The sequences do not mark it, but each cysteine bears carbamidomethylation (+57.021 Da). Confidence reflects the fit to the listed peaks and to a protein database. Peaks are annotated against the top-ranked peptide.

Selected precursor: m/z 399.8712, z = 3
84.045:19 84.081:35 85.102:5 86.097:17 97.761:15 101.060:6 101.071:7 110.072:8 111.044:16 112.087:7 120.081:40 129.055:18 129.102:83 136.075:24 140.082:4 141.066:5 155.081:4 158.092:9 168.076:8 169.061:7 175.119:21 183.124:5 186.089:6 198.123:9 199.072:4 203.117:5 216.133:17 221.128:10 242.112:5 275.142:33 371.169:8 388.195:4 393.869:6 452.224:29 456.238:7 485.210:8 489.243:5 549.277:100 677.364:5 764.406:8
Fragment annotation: {"84.045": "imm Q-NH3", "84.081": "imm K-NH3", "101.071": "a1", "112.087": "imm R-NH3", "120.081": "imm F", "136.075": "imm Y", "155.081": "int PG", "158.092": "a2", "168.076": "b2-H2O", "169.061": "b2-NH3", "175.119": "y1", "186.089": "b2", "198.123": "int SK-H2O", "216.133": "int SK", "275.142": "y5^2", "393.869": "prec-H2O^3", "452.224": "y4", "456.238": "y8^2", "549.277": "y5", "677.364": "y6", "764.406": "y7"}
Best candidate: QGTFSKPGGYR, 99%
Modifications: none | Molecular formula: C53H80N16O16 | Error: -1.7 ppm | Backbone bonds with an ion: 7 of 10 | Order not fixed by the main ion series: Q1-G2, G8-Y10

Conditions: The origin of the sample is Homo sapiens. The study asks which intracellular pathways PD1 engagement targets in primary human T cells, using phosphoproteomics and PKCθ co-immunoprecipitation. These runs are PKCθ immunoprecipitates from CD4 T cells triggered with TCR-stimulatory beads carrying PDL1 (PD1 triggering) or a control protein (TACI). Sample conditions: material: primary CD4 T cells; extract: anti-PKCθ immunoprecipitation. Enzymatic digestion was performed using trypsin.